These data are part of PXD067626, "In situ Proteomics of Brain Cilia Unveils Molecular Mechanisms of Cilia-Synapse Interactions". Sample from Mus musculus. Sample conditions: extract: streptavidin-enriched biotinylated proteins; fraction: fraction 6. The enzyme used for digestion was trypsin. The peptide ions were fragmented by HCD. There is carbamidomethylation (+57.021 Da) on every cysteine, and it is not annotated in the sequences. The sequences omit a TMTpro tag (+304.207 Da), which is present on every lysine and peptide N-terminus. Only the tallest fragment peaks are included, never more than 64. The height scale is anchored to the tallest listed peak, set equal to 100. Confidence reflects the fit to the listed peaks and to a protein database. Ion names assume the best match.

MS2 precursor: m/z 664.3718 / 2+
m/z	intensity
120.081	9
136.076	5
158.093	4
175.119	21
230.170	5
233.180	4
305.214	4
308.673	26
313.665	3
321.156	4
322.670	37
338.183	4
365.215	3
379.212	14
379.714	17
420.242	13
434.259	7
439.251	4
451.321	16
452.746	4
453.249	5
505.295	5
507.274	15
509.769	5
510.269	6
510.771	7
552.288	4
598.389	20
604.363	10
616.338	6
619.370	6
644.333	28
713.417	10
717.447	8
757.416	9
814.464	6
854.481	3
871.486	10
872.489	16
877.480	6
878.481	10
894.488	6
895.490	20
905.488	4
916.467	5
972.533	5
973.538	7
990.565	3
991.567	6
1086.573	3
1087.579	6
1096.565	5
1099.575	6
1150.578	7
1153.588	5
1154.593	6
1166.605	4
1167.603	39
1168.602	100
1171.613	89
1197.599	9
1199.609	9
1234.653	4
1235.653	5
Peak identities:
136.076  imm. Y
158.093  y1-NH3
175.119  y1
305.214  whole tag
321.156  y2-NH3
338.183  y2
434.259  b1
505.295  b2
604.363  b3
717.447  b4
877.480  b5
894.488  y7
990.565  b6
First choice: EAVLCLYR, 90%
PTMs: only the fixed ones
Molecular formula: C53[13C]7H99N13[15N]2O16S
Monoisotopic mass: 1326.7290 Da
Explained intensity: 12%
Bonds covered: 7 of 7
Protein match: Predicted gene, 55359 (Gm55359, A0A2I3BQS8)
Position in protein: 7-14
Precursor neutral mass: 1326.729 Da